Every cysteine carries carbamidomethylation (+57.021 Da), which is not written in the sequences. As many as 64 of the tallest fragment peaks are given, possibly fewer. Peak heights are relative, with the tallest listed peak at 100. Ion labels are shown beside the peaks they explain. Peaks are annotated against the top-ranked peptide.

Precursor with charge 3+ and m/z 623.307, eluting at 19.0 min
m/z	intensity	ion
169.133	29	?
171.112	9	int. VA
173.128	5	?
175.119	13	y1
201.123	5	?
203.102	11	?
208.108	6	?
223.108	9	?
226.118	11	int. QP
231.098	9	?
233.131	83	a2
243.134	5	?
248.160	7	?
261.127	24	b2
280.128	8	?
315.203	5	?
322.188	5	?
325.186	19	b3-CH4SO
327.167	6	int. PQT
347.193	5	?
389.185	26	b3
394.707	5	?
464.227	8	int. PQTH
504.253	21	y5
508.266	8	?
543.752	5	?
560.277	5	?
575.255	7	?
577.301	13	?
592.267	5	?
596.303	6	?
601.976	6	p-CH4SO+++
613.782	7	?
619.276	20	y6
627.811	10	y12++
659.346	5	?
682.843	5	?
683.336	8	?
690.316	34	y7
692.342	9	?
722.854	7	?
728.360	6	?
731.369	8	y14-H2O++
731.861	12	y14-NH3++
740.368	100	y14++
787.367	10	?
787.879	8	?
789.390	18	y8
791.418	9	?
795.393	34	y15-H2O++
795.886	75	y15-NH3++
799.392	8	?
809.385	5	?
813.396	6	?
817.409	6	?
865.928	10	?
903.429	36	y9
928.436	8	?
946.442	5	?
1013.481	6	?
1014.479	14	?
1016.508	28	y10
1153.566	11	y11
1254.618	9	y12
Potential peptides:
1. M(ox)IQPQTHLNVADNSGAR [99%]
PTMs: oxidation on M1; Elemental formula: C76H126N26O27S; Theoretical neutral mass: 1866.9006 Da; Backbone bonds with an ion: 11 of 16; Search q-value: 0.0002; Residues the ladder does not order: M1-I2, P4-Q5, N13-A16

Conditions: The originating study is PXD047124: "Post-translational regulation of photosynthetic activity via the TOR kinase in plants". The sample was taken from Nicotiana benthamiana. The protease here was trypsin. Tandem mass spectra were obtained on Q Exactive by means of HCD fragmentation.